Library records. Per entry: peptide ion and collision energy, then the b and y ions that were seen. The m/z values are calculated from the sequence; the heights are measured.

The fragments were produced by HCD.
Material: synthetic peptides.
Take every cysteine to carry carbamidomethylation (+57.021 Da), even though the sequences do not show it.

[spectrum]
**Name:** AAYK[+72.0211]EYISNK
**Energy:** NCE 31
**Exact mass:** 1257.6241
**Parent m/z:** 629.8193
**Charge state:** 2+
m/z | Relative | assignment
:--- | :--- | :---
143.081 | 41 | b2
147.113 | 28 | y1
261.156 | 31 | y2
306.145 | 11 | b3
348.188 | 100 | y3
377.193 | 1 | y6++
461.272 | 40 | y4
477.251 | 15 | y7++
506.261 | 8 | b4
556.767 | 1 | b9++
558.782 | 42 | y8++
594.301 | 2 | y9++
624.335 | 47 | y5
635.304 | 10 | b5
753.378 | 98 | y6
798.367 | 5 | b6
911.451 | 2 | b7
953.494 | 67 | y7
998.483 | 1 | b8
1112.526 | 1 | b9
1116.557 | 33 | y8
1187.594 | 3 | y9

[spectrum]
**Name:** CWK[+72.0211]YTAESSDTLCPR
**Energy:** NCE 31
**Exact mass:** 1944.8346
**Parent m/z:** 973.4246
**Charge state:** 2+
m/z | Relative | assignment
:--- | :--- | :---
175.119 | 100 | y1
272.172 | 87 | y2
532.737 | 9 | y9++
650.761 | 8 | b10++
882.381 | 44 | b6

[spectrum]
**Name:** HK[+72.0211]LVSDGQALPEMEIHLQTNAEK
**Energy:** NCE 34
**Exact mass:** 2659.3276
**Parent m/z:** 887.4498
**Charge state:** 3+
m/z | Relative | assignment
:--- | :--- | :---
147.113 | 18 | y1
275.671 | 3 | b4++
276.155 | 8 | y2
319.187 | 5 | b5++
338.182 | 73 | b2
347.193 | 8 | y3
376.701 | 2 | b6++
405.211 | 15 | b7++
451.266 | 22 | b3
461.235 | 8 | y4
469.241 | 10 | b8++
470.746 | 11 | y8++
504.759 | 19 | b9++
527.288 | 3 | y9++
550.335 | 61 | b4
562.283 | 15 | y5
637.367 | 17 | b5
657.330 | 12 | y11++
690.342 | 21 | y6
721.851 | 2 | y12++
752.394 | 33 | b6
770.377 | 39 | y13++
803.426 | 31 | y7
809.415 | 20 | b7
826.919 | 6 | y14++
929.462 | 2 | b16++
937.474 | 42 | b8
940.485 | 50 | y8
1008.511 | 87 | b9
1053.569 | 21 | y9
1056.007 | 2 | y19++
1121.595 | 47 | b10
1182.611 | 17 | y10
1313.652 | 16 | y11
1347.690 | 3 | b12
1442.694 | 10 | y12
1539.747 | 100 | y13
1607.773 | 4 | b14
1652.831 | 7 | y14
1720.857 | 3 | b15
1723.868 | 4 | y15

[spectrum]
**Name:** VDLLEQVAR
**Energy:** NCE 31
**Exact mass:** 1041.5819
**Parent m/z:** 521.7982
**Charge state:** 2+
m/z | Relative | assignment
:--- | :--- | :---
175.119 | 39 | y1
215.103 | 52 | b2
246.156 | 8 | y2
301.666 | 1 | y5++
328.187 | 42 | b3
345.224 | 10 | y3
358.208 | 5 | y6++
414.751 | 3 | y7++
441.271 | 1 | b4
473.283 | 36 | y4
602.326 | 100 | y5
698.372 | 1 | b6
715.410 | 66 | y6
828.494 | 42 | y7
943.521 | 40 | y8

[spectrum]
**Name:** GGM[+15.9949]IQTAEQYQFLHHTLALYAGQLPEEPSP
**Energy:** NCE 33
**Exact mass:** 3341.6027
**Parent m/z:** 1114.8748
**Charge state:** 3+
m/z | Relative | assignment
:--- | :--- | :---
116.071 | 48 | y1
203.103 | 58 | y2
262.086 | 60 | b3
300.155 | 100 | y3
375.170 | 13 | b4
429.198 | 8 | y4
503.228 | 9 | b5
655.293 | 31 | y6
768.377 | 6 | y7
986.473 | 6 | b17++
1021.991 | 14 | b18++
1078.533 | 7 | b19++
1288.124 | 9 | b23++

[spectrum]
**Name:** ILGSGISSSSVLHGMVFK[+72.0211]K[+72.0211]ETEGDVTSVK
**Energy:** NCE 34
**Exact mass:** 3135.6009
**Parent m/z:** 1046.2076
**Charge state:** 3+
m/z | Relative | assignment
:--- | :--- | :---
147.113 | 60 | y1
227.175 | 100 | b2
246.181 | 15 | y2
284.197 | 36 | b3
333.213 | 38 | y3
371.229 | 17 | b4
428.250 | 64 | b5
434.261 | 61 | y4
533.329 | 46 | y5
648.351 | 25 | b14++
648.356 | 25 | y6
705.378 | 65 | y7
834.420 | 24 | y8
935.468 | 75 | y9
1018.504 | 26 | y17++
1064.511 | 85 | y10
1255.128 | 23 | y22++
1264.627 | 81 | y11
1298.644 | 68 | y23++
1455.724 | 23 | y27++
1464.743 | 32 | y12
1611.811 | 32 | y13
1898.942 | 37 | y16

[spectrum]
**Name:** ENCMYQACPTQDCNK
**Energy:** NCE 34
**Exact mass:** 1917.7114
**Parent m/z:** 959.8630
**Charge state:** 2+
m/z | Relative | assignment
:--- | :--- | :---
147.113 | 9 | y1
244.093 | 29 | b2
261.156 | 13 | y2
404.123 | 65 | b3
421.186 | 35 | y3
535.164 | 6 | b4
536.213 | 35 | y4
664.272 | 15 | y5
765.320 | 8 | y6
862.372 | 100 | y7
1022.403 | 33 | y8
1093.440 | 43 | y9
1221.499 | 12 | y10
1384.562 | 21 | y11

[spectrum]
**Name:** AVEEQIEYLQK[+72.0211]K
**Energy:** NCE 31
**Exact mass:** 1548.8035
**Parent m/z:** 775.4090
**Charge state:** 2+
m/z | Relative | assignment
:--- | :--- | :---
147.113 | 50 | y1
171.113 | 81 | b2
300.155 | 43 | b3
347.229 | 75 | y2
429.198 | 30 | b4
475.287 | 33 | y3
497.284 | 4 | y7++
557.257 | 18 | b5
588.372 | 52 | y4
625.835 | 3 | y9++
670.341 | 10 | b6
690.356 | 1 | y10++
751.435 | 52 | y5
799.383 | 4 | b7
880.477 | 100 | y6
962.447 | 8 | b8
993.562 | 39 | y7
1075.531 | 3 | b9
1121.620 | 12 | y8
1250.663 | 19 | y9
1379.705 | 21 | y10

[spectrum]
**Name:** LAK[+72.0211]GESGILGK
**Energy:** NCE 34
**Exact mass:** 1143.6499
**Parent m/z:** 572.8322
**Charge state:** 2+
m/z | Relative | assignment
:--- | :--- | :---
147.113 | 12 | y1
185.128 | 16 | b2
204.134 | 32 | y2
244.166 | 2 | y5++
317.218 | 31 | y3
385.245 | 26 | b3
430.302 | 3 | y4
442.266 | 2 | b4
480.772 | 29 | y9++
487.324 | 8 | y5
516.290 | 7 | y10++
571.309 | 1 | b5
574.356 | 20 | y6
658.341 | 2 | b6
703.398 | 12 | y7
715.362 | 5 | b7
760.420 | 100 | y8
828.446 | 4 | b8
960.536 | 41 | y9
1031.573 | 20 | y10

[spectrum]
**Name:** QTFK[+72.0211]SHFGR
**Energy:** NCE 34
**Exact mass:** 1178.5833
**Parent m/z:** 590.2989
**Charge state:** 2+
m/z | Relative | assignment
:--- | :--- | :---
175.119 | 12 | y1
230.114 | 10 | b2
232.140 | 27 | y2
258.638 | 4 | y4++
302.154 | 4 | y5++
377.182 | 6 | b3
379.209 | 38 | y3
402.212 | 13 | y6++
475.746 | 13 | y7++
503.243 | 1 | b8++
516.268 | 37 | y4
526.270 | 6 | y8++
577.298 | 1 | b4
603.300 | 100 | y5
664.330 | 1 | b5
801.389 | 1 | b6
803.416 | 46 | y6
948.457 | 1 | b7
950.484 | 63 | y7
1005.479 | 3 | b8
1051.532 | 14 | y8

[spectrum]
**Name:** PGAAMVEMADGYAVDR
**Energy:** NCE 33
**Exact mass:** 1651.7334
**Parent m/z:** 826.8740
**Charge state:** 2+
m/z | Relative | assignment
:--- | :--- | :---
155.081 | 26 | b2
175.119 | 100 | y1
226.119 | 71 | b3
290.146 | 4 | y2
297.156 | 71 | b4
389.214 | 3 | y3
428.196 | 50 | b5
460.251 | 10 | y4
527.265 | 15 | b6
623.315 | 3 | y5
656.307 | 8 | b7
680.336 | 68 | y6
787.348 | 3 | b8
795.363 | 15 | y7
866.400 | 32 | y8
997.441 | 46 | y9
1126.483 | 85 | y10
1225.552 | 63 | y11
1356.592 | 38 | y12
1427.629 | 14 | y13
1478.629 | 6 | b15
1498.667 | 6 | y14
1555.688 | 12 | y15

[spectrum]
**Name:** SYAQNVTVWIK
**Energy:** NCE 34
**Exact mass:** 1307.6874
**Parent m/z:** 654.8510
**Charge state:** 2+
m/z | Relative | assignment
:--- | :--- | :---
147.113 | 41 | y1
251.103 | 100 | b2
260.197 | 25 | y2
322.140 | 18 | b3
446.276 | 73 | y3
450.198 | 5 | b4
545.345 | 24 | y4
646.392 | 54 | y5
663.310 | 5 | b6
745.461 | 26 | y6
764.357 | 5 | b7
859.504 | 62 | y7
987.562 | 25 | y8
1058.599 | 52 | y9